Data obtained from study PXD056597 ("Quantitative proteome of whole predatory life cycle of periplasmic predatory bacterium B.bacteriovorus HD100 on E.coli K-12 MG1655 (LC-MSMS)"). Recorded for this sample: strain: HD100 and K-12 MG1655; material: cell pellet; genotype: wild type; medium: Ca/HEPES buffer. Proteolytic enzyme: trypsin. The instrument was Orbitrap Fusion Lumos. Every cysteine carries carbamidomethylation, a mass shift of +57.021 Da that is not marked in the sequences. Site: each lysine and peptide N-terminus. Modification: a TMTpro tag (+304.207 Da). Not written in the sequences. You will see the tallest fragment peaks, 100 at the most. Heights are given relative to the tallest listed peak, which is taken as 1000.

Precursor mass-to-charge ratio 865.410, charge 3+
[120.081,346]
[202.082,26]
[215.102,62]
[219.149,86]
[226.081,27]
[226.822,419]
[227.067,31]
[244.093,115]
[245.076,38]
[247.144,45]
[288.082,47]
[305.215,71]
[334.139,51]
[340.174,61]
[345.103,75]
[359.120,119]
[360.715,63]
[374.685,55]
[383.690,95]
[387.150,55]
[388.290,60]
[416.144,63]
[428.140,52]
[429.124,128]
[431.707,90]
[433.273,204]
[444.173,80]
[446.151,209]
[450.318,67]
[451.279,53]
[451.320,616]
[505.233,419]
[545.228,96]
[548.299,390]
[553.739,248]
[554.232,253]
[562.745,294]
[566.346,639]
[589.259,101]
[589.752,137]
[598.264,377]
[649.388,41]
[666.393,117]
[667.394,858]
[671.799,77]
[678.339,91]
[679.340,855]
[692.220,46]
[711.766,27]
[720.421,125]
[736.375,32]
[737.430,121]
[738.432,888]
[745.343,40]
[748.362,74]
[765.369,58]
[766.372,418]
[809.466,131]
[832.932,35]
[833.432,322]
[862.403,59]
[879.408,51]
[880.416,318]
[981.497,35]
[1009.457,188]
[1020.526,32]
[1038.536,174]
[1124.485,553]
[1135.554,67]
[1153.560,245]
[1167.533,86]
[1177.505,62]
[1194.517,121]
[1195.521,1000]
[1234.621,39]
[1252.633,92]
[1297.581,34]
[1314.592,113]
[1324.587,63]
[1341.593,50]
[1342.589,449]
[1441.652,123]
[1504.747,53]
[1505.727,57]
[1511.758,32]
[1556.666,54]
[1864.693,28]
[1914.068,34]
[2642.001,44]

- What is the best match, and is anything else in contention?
  QDMSNEDAFVDGDGAATDK
Est. probability: 0.99

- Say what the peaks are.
  * 120.081 = imm. F
* 202.082 = int SN
* 215.102 = int VD
* 219.149 = int FV-CO
* 226.081 = int NE-H2O
* 227.067 = int ED-H2O
* 244.093 = int NE
* 245.076 = int ED
* 247.144 = int FV
* 288.082 = int DGD
* 305.215 = whole tag
* 334.139 = int DAF
* 345.103 = int DGDG
* 359.120 = int NED
* 360.715 = y4-H2O(2+)
* 387.150 = int VDGD
* 433.273 = b1
* 446.151 = int SNED
* 451.320 = y1
* 548.299 = b2
* 566.346 = y2
* 649.388 = y3-H2O
* 667.394 = y3
* 679.340 = b3
* 720.421 = y4-H2O
* 738.432 = y4
* 748.362 = b4-H2O
* 766.372 = b4
* 809.466 = y5
* 862.403 = b5-H2O
* 880.416 = b5
* 1009.457 = b6
* 1020.526 = y8-H2O
* 1038.536 = y8
* 1124.485 = b7
* 1135.554 = y9-H2O
* 1153.560 = y9
* 1167.533 = a8
* 1177.505 = b8-H2O
* 1195.521 = b8
* 1234.621 = y10-H2O
* 1252.633 = y10
* 1314.592 = a9
* 1324.587 = b9-H2O
* 1342.589 = b9
* 1441.652 = b10